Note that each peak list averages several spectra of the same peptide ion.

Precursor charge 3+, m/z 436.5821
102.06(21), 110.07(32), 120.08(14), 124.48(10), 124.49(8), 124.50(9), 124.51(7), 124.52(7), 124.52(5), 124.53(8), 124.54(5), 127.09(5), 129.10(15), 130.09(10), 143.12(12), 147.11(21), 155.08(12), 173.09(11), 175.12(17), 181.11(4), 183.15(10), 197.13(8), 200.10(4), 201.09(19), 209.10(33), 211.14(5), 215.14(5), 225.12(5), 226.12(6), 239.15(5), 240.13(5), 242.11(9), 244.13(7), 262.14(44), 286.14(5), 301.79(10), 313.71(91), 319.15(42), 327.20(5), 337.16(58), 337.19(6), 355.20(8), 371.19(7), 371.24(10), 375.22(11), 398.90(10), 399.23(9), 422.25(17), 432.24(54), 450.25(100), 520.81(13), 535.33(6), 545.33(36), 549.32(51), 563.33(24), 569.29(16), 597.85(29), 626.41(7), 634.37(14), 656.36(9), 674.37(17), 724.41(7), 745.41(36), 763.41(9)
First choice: HAQLLAELGLDK [99%]
Formula: C58H98N16O18 | Theoretical neutral mass: 1306.7245 Da | Explained intensity: 61% | Bond coverage: 10 of 11
What each peak is: 102.06 E immonium | 110.07 H immonium | 129.10 y1-H2O+ | 130.09 y1-NH3+ | 147.11 y1+ | 173.09 internal AE-CO | 181.11 a2+ | 200.10 internal AQ | 201.09 internal AE | 209.10 b2+ | 244.13 y2-H2O+ | 262.14 y2+ | 286.14 internal GLD | 319.15 b3-H2O+ | 337.16 b3+ | 371.19 internal AELG | 375.22 y3+ | 399.23 internal LGLD | 422.25 a4+ | 432.24 y4+ | 450.25 b4+ | 535.33 a5+ | 545.33 y5+ | 563.33 b5+ | 634.37 b6+ | 656.36 y6-H2O+ | 674.37 y6+ | 745.41 y7+ | 763.41 b7+

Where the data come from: The origin of the sample is Escherichia coli. Fragmented by HCD.